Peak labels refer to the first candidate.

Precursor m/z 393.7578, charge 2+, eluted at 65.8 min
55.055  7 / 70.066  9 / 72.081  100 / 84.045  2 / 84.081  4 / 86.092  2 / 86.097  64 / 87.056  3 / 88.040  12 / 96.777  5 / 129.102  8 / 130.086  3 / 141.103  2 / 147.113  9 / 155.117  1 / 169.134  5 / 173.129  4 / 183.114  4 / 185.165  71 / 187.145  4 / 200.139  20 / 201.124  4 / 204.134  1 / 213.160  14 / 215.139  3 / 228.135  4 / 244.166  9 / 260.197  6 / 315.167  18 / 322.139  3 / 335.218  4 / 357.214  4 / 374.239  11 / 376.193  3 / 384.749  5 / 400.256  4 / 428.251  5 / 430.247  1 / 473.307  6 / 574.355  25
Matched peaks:
y1 147.113
y2 260.197
y3 374.239
y4 473.307
y5 574.355
b2 213.160
y1-18 129.102
y1-17 130.086
y3-17 357.214
y6-18^2 335.218
a2 185.165
precursor-18^2 384.749
internal-TV-28 173.129
internal-TV-18 183.114
internal-LT-28 187.145
internal-NI-28 200.139
internal-TV 201.124
internal-LT 215.139
internal-NI 228.135
internal-TVN 315.167
internal-LTVN 428.251
immonium V 72.081
immonium K-17 84.081
immonium L/I 86.097
immonium N 87.056
Peptide candidates: {"VLTVNIK": 0.99}
Theoretical neutral mass: 785.5011 Da
Precursor mass error: -0.1 ppm
Explained intensity: 86%
Bonds covered: 5 of 6
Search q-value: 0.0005
Taxon: Escherichia coli
Observed mass: 785.501 Da

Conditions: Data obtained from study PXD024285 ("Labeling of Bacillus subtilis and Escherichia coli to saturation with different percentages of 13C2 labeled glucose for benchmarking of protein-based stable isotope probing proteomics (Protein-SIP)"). Species listed for the study: Escherichia coli and Bacillus subtilis subsp. subtilis 6051-HGW. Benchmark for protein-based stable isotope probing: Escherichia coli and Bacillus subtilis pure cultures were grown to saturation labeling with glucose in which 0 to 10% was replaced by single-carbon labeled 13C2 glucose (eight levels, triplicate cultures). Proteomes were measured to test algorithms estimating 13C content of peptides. Experimental condition: strain: K12; material: cells; medium: M9 minimal medium with glucose; treatment: glucose-2-13C labeling; dose: 0% 13C2 glucose (natural abundance). Digested with trypsin. Spectra from Q Exactive Plus, fragmentation method HCD.